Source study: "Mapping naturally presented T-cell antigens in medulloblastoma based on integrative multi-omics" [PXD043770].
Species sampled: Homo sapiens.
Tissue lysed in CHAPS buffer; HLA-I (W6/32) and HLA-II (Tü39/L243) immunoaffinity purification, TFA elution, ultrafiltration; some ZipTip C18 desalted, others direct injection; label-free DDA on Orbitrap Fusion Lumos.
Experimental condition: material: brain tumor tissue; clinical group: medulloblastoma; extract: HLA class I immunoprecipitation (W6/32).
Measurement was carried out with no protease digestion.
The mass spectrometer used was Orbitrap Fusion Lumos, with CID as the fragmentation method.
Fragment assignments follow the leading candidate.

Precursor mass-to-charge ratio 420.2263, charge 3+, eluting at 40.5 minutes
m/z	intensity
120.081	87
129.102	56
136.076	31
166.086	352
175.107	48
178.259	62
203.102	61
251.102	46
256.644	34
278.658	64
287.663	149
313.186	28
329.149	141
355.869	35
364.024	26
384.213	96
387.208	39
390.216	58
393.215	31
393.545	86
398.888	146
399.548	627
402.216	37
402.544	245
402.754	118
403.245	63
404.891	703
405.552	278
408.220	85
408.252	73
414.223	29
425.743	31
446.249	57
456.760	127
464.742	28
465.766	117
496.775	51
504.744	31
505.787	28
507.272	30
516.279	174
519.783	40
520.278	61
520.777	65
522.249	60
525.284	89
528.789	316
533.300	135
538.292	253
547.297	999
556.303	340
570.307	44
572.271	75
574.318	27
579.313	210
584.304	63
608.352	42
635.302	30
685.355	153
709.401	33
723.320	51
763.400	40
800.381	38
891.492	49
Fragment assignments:
- 166.09: y1
- 329.15: y2
- 572.27: y4
- 685.36: y5
- 800.38: y6
- 464.74: y7^2+
- 528.79: y8^2+
- 579.31: y9^2+
- 203.10: b2
- 574.32: b5
- 287.66: b5^2+
- 408.25: b7^2+
- 465.77: b8^2+
- 547.30: b9^2+
- 519.78: y8-H2O^2+
- 520.28: y8-NH3^2+
- 570.31: y9-H2O^2+
- 313.19: b3-H2O
- 556.30: b5-H2O
- 278.66: b5-H2O^2+
- 456.76: b8-H2O^2+
- 538.29: b9-H2O^2+
- 175.11: a2
- 414.22: parent-H2O^3+
- 120.08: immonium F
- 136.08: immonium Y
- 520.78: y8-NH3^2+ iso1
Call: TTKKDLKDYF
Probability correct: 0.99
Mods: none | Formula: C58H91N13O18 | Precursor error: -2.7 ppm | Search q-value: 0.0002 | Species: Homo sapiens | Precursor neutral mass: 1257.657 Da | Stretches of unproven order: none